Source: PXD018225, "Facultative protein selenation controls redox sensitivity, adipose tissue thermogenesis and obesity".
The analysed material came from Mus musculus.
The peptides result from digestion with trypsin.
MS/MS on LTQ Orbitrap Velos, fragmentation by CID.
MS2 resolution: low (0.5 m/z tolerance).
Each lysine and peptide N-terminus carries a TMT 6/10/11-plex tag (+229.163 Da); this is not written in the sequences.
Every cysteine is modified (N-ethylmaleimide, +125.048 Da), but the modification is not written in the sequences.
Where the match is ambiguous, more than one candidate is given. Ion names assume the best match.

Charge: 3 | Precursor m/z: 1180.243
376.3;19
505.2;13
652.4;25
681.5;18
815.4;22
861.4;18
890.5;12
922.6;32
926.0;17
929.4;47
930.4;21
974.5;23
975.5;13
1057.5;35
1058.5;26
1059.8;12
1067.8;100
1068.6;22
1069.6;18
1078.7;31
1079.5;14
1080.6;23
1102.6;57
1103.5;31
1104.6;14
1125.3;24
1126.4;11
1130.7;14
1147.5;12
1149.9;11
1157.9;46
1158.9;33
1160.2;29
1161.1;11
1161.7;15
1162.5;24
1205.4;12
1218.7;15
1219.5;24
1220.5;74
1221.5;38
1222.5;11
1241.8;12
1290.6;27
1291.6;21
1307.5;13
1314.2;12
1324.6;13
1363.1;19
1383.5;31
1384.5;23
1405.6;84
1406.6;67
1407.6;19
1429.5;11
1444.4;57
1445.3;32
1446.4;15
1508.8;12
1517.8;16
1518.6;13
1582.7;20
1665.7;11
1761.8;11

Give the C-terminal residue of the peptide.
That is lysine (K).

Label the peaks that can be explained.
376.3 y1+ +K, 505.2 y2+ +E, 652.4 y3+ +F, 815.4 y4+ +Y, 929.4 y5+ +N, 1057.5 y6+ +Q, 1220.5 y7+ +Y, 1383.5 y8+ +Y, 1067.8 y14++, 1125.3 y15++ +D, 1219.5 y17++ +ST, 861.4 b5+, 974.5 b6+ +L, 1102.6 b7+ +Q, 1290.6 b9+ +ST, 1405.6 b10+ +D, 1665.7 b12+ +PY, 1078.7 b16++, 1160.2 b17++ +Y, 1241.8 b18++ +Y, 1363.1 b20++ +QN, 1444.4 b21++ +Y, 1517.8 b22++ +F, 1582.7 b23++ +E, 1761.8 b13-NH3+, 1508.8 b22-H2O++, 930.4 y5+ M+1, 975.5 b6+ M+1, 1058.5 y6+ M+1, 1103.5 b7+ M+1, 1221.5 y7+ M+1, 1291.6 b9+ M+1, 1384.5 y8+ M+1, 1406.6 b10+ M+1

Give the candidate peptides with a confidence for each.
IQMMQLQSTDPYLDDFYYQNYFEK
Probability: 99%

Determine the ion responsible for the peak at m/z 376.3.
m/z 376.3: y1+, the last residue (K), charge 1+.

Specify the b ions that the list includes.
b5, b6, b7, b9, b10, b12, b16, b17, b18, b20, b21, b22 and b23.